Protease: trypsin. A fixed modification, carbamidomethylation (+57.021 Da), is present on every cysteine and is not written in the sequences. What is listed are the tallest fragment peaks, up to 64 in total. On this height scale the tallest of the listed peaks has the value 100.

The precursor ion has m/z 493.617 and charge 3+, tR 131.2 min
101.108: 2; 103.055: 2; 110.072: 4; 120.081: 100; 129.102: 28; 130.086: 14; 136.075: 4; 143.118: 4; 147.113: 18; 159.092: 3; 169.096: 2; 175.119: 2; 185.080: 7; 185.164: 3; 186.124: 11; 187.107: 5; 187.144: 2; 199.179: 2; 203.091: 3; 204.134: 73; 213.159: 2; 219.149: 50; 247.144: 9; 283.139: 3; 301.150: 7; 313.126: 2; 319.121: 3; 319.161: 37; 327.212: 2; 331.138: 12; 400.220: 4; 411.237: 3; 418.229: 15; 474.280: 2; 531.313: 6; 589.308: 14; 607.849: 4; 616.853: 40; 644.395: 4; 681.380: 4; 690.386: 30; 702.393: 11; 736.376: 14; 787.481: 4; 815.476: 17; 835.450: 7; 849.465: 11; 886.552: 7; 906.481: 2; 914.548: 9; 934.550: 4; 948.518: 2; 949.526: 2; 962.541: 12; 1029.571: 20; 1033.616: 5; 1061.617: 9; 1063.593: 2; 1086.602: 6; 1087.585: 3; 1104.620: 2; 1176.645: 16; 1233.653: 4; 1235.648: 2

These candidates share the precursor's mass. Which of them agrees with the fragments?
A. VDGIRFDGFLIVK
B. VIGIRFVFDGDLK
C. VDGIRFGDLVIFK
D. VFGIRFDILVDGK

Option D. Matches among the b and y ions: 3 for A, 4 for B, 3 for C and 11 for D.

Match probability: 99%
Peaks accounted for:
101.108 → immonium K
120.081 → immonium F
129.102 → y1-18
130.086 → y1-17
147.113 → y1
185.164 → LV-28 internal
186.124 → y2-18
187.107 → y2-17
204.134 → y2
213.159 → LV internal
219.149 → a2
247.144 → b2
301.150 → y3-18
319.161 → y3
327.212 → GIR internal
400.220 → y4-18
418.229 → y4
474.280 → FGIR internal
531.313 → y5
607.849 → y11-18(2+)
616.853 → y11(2+)
644.395 → y6
681.380 → y12-18(2+)
690.386 → y12(2+)
835.450 → b7
1033.616 → a9
1061.617 → b9